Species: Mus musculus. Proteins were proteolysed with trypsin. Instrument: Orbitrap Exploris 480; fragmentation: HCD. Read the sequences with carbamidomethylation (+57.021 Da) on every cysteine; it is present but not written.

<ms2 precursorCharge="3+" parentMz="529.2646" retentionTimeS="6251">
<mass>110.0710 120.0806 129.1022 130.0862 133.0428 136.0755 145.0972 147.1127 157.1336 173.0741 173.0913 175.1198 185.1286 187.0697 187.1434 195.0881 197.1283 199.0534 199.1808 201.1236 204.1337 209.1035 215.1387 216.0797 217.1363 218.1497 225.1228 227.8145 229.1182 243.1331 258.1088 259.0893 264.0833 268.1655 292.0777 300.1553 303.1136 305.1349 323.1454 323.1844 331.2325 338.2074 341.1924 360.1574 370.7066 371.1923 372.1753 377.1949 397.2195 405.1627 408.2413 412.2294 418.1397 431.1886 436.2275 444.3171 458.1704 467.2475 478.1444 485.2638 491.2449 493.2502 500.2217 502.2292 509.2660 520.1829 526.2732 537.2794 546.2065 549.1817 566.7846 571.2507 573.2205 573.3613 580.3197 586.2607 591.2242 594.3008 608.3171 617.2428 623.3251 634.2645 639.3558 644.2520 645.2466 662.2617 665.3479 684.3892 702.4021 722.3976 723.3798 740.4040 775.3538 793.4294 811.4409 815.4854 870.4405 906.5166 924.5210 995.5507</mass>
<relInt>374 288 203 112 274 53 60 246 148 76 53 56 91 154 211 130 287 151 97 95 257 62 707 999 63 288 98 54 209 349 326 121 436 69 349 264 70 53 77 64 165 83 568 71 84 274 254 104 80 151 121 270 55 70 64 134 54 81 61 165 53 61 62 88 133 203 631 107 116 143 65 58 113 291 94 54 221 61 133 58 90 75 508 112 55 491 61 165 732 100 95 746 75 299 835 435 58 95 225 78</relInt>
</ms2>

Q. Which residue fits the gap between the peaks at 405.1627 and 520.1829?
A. The separation is 115.0202, consistent with aspartate (D) at residue mass 115.0269.

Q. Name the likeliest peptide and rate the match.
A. {"CMLDAALATLNAHGK": "99%"}

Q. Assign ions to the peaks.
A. [(147.1127, "y1"), (204.1337, "y2"), (341.1924, "y3"), (412.2294, "y4"), (526.2732, "y5"), (639.3558, "y6"), (740.4040, "y7"), (370.7066, "y7 2+"), (811.4409, "y8"), (924.5210, "y9"), (292.0777, "b2"), (405.1627, "b3"), (520.1829, "b4"), (591.2242, "b5"), (662.2617, "b6"), (129.1022, "y1-H2O"), (130.0862, "y1-NH3"), (323.1844, "y3-H2O"), (722.3976, "y7-H2O"), (723.3798, "y7-NH3"), (793.4294, "y8-H2O"), (397.2195, "y8-H2O 2+"), (906.5166, "y9-H2O"), (573.2205, "b5-H2O"), (644.2520, "b6-H2O"), (133.0428, "a1"), (264.0833, "a2"), (634.2645, "a6"), (145.0972, "int. AT-CO"), (157.1336, "int. AL-CO"), (173.0913, "int. AT"), (185.1286, "int. AL"), (187.0697, "int. DA"), (187.1434, "int. TL-CO"), (195.0881, "int. HG"), (197.1283, "int. TL-H2O"), (201.1236, "int. LD-CO"), (209.1035, "int. AH"), (215.1387, "int. TL"), (229.1182, "int. LD"), (258.1088, "int. DAA"), (300.1553, "int. LDA"), (323.1454, "int. NAH"), (360.1574, "int. MLD"), (371.1923, "int. LDAA"), (436.2275, "int. LNAH"), (110.0710, "immonium H")]
Probable second peptide in the scan: ELIEELIAK/2 at m/z 529.31, with y2 218.1497, b2 243.1331, y3 331.2325, y4 444.3171, y5 573.3613, y6 702.4021, y7 815.4854